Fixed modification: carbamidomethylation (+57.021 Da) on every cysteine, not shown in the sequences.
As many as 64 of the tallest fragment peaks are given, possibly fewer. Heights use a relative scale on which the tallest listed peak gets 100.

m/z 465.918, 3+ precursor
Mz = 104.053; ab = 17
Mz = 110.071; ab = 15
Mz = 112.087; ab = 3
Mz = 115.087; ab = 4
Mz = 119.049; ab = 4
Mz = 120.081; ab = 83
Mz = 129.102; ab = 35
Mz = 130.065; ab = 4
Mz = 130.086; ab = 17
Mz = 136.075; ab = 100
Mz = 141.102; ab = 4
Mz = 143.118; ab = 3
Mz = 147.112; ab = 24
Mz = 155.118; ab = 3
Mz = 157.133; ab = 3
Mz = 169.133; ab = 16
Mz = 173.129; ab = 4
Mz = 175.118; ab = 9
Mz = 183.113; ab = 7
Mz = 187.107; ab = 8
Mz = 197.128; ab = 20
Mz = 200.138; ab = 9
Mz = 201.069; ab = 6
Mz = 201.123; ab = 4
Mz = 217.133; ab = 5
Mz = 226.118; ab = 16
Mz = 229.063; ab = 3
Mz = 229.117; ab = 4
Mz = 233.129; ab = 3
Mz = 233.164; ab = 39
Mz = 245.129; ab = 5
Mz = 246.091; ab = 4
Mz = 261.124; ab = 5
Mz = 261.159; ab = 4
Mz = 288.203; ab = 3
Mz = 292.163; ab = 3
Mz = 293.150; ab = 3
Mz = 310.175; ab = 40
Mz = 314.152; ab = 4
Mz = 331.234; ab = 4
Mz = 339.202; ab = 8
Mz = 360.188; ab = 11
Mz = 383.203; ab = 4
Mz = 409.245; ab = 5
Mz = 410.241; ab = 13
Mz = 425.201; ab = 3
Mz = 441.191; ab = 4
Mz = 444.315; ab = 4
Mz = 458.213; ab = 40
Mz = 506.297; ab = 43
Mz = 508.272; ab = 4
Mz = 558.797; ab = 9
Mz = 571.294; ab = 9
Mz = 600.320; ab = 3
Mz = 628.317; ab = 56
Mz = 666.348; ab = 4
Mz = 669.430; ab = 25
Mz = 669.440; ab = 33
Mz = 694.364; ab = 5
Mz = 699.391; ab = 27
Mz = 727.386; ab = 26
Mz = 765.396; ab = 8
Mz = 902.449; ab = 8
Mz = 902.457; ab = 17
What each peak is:
mz,ion
112.087,R-17 immonium
129.102,y1-18
130.086,y1-17
136.075,Y immonium
147.112,y1
169.133,internal PV-28
197.128,internal PV
201.123,internal DL-28
229.117,internal DL
233.129,internal YP-28
261.124,internal YP
292.163,y2-18
293.150,y2-17
310.175,y2
360.188,internal VYP
409.245,y3
441.191,b3-17
458.213,b3
506.297,y4
571.294,b4
600.320,a5
628.317,b5
699.391,a6
727.386,b6
Peptide call: RWDLGVYPVYK
Assignment confidence: 99%
Close rivals: none found
Molecular formula: C68H98N16O16
Calculated monoisotopic mass: 1394.7347 Da
Backbone bonds with an ion: 8 of 10
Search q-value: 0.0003

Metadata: Digested with trypsin. Data acquired on Q Exactive. Processing: isotope clusters collapsed and converted to charge 1; other peaks left as measured.